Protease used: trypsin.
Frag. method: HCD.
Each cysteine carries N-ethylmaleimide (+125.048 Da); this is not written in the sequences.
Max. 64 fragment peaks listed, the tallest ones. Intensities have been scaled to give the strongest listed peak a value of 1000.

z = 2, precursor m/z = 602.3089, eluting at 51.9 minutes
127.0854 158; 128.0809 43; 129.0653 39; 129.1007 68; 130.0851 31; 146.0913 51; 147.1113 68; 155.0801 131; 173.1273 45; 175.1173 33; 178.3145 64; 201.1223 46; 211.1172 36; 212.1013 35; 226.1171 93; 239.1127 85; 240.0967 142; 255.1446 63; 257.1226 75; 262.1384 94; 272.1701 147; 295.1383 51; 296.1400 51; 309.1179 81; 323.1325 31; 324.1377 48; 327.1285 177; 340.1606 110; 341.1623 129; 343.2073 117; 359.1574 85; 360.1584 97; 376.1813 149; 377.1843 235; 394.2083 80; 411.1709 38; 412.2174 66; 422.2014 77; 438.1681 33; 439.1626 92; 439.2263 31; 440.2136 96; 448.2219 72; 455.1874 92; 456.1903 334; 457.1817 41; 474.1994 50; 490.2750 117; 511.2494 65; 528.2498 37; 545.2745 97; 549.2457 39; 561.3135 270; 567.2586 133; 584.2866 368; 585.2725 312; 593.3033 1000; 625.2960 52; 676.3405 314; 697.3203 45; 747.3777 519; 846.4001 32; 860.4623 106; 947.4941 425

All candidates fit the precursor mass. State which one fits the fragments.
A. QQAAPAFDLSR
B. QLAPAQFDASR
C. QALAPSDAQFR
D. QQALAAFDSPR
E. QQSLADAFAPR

E, namely QQSLADAFAPR. The counts of b and y ions that match are 3 for A, 2 for B, 1 for C, 4 for D and 10 for E.

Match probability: 0.99
Peaks accounted for:
m/z 173.1273: internal-SL-CO
m/z 175.1173: y1
m/z 201.1223: internal-SL
m/z 239.1127: b2-H2O
m/z 240.0967: b2-NH3
m/z 255.1446: y2-NH3
m/z 257.1226: b2
m/z 272.1701: y2
m/z 327.1285: b3-NH3
m/z 343.2073: y3
m/z 439.2263: b4-H2O
m/z 440.2136: b4-NH3
m/z 490.2750: y4
m/z 511.2494: b5-NH3
m/z 561.3135: y5
m/z 593.3033: prec-H2O^2+
m/z 625.2960: b6-H2O
m/z 676.3405: y6
m/z 697.3203: b7-NH3
m/z 747.3777: y7
m/z 860.4623: y8
m/z 947.4941: y9